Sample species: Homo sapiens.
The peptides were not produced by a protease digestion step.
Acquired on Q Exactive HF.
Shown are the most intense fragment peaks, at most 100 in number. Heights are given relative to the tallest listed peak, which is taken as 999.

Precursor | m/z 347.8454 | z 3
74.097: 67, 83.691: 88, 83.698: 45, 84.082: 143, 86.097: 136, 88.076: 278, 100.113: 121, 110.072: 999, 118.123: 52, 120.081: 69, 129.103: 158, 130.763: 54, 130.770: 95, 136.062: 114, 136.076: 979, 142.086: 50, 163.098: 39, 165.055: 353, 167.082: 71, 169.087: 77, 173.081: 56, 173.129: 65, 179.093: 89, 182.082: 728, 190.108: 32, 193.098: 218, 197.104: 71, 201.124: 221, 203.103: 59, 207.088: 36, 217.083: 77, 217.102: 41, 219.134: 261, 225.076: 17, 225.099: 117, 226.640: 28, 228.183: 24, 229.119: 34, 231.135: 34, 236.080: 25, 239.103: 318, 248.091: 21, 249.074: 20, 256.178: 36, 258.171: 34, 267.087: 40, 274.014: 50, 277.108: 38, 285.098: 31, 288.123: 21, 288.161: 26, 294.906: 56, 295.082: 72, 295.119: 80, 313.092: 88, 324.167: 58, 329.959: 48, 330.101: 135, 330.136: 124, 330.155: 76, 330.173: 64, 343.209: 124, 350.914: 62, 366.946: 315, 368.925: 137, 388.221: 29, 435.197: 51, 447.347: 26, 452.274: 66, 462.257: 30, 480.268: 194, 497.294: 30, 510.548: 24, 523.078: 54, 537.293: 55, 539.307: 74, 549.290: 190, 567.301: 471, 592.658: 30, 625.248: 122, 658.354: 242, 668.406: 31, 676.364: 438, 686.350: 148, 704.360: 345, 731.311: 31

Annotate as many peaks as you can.
182.082 (y1) | 239.103 (y2) | 256.178 (b2) | 343.209 (b3) | 480.268 (b4) | 567.301 (b5) | 704.360 (b6) | 462.257 (b4-H2O) | 549.290 (b5-H2O) | 686.350 (b6-H2O) | 228.183 (a2) | 452.274 (a4) | 539.307 (a5) | 676.364 (a6) | 197.104 (int SH-CO) | 207.088 (int SH-H2O) | 225.099 (int SH) | 324.167 (int VSH) | 110.072 (imm H) | 136.076 (imm Y)

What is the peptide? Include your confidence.
RVSHSHVGY, 0.99

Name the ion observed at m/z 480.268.
m/z: 480.268 | Ion: b4 | Description: the first 4 residues (RVSH), charge 1+

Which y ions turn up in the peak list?
y1 and y2.